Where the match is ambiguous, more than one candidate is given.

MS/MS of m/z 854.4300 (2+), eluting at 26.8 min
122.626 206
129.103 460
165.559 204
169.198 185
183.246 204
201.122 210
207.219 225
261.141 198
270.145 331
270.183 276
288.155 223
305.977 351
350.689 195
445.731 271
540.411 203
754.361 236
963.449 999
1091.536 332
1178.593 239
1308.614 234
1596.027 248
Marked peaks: {"b2": 201.122, "b3-H2O": 270.145, "b3": 288.155, "y15^2": 754.361, "y10": 963.449, "y11": 1091.536}
Candidate peptides: {"LSSISEKSENGGSGSLR": "90%"}
Molecular formula: C68H118N22O29 | Error: +1.1 ppm | Matched intensity: 39% | Cleavages seen: 4 of 16 | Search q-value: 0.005 | Source protein: F-BAR domain only protein 2 (FCHO2, Q0JRZ9) | Location: 738-754 | Order taken from the database: L1-S2, I4-E6, S8-R17

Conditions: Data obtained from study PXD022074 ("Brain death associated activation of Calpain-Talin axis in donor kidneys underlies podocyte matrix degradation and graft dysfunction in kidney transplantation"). The sample analysed here came from Homo sapiens. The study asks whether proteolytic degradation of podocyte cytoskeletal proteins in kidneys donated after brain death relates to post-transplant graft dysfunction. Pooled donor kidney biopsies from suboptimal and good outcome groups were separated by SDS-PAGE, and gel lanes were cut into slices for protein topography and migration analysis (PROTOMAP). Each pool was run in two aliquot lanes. Sample conditions: run type: fraction series; material: kidney cortex biopsy, pooled; fraction: gel slice 08. The protease used was trypsin. The spectra were recorded on Q Exactive HF.